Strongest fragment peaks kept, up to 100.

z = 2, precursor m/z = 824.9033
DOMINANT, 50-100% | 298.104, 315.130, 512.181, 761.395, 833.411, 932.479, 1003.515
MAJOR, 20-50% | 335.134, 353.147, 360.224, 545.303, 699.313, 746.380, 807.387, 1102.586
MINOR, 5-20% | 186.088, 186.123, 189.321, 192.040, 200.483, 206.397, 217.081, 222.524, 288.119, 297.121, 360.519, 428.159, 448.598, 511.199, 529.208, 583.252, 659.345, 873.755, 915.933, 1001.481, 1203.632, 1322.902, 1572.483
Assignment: QGEMTVAVSSNGQNVK 0.99
Mods: none; Molecular formula: C66H113N21O26S; Monoisotopic mass: 1647.7886 Da; Precursor mass error: +2.1 ppm; Backbone bonds with an ion: 11 of 15; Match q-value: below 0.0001; Protein: precorrin-2 dehydrogenase (CT2239, Q8KAC4); Protein positions: 120-135; Order taken from the database: Q1-G2, G12-Q13, N14-K16
Peak assignments:
* 186.088 = b_2
* 297.121 = b_3-H2O
* 298.104 = b_3-NH3
* 315.130 = b_3
* 360.224 = y_3
* 428.159 = b_4-H2O
* 529.208 = b_5-H2O
* 545.303 = y_5
* 659.345 = y_6
* 699.313 = b_7-H2O
* 746.380 = y_7
* 833.411 = y_8
* 932.479 = y_9
* 1003.515 = y_10
* 1102.586 = y_11
* 1203.632 = y_12

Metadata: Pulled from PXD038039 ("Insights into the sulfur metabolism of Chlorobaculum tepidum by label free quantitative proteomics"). The sample derives from Chlorobaculum tepidum TLS. Sample conditions: material: whole cell lysate; time: 20 hours post incubation. For digestion, trypsin was used. Dissociation method: HCD.